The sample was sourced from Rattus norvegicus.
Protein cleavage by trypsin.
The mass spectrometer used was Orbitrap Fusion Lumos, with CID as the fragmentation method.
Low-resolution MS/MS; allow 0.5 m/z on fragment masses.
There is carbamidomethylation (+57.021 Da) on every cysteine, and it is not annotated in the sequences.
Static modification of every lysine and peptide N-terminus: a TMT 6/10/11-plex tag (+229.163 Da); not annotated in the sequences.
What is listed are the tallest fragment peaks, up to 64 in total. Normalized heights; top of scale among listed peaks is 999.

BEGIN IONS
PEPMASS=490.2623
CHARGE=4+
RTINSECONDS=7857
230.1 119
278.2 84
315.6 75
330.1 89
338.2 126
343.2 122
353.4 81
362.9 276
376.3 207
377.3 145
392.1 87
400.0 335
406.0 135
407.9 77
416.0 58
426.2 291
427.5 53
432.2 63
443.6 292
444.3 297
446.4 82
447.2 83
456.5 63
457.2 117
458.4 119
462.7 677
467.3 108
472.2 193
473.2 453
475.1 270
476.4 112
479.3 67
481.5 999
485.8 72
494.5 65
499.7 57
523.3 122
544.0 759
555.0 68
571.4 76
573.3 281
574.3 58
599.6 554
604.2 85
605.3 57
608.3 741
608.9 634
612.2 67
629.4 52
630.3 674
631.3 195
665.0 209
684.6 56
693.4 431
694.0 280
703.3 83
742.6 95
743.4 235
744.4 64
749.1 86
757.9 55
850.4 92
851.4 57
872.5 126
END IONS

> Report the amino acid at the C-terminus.
Arginine (R)

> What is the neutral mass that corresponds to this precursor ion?
Result 1957.020 Da; calc: (m/z − 1.00728) × 4.

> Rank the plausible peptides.
ITEGLEVHFVEHYR (confidence 99%)

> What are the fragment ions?
y(2) = 338.2, y(3) = 475.1, y(4) = 604.2, y(5) = 703.3, y(6) = 850.4, y(7)++ = 494.5, y(7)+++ = 330.1, y(8)++ = 544.0, y(9)++ = 608.3, y(10)++ = 665.0, y(11)++ = 693.4, y(11)+++ = 462.7, y(12)++ = 757.9, b(1) = 343.2, b(2) = 444.3, b(3) = 573.3, b(4) = 630.3, b(5) = 743.4, b(6) = 872.5, b(8)++ = 555.0, b(11)++ = 742.6, y(3)-H2O = 457.2, b(4)-H2O = 612.2, b(2)-H2O or y(6)++ = 426.2, b(3) iso1 = 574.3, b(4) iso1 = 631.3, b(5) iso1 = 744.4, y(6) iso1 = 851.4

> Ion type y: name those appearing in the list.
y2, y3, y4, y5, y6, y7, y8, y9, y10, y11 and y12.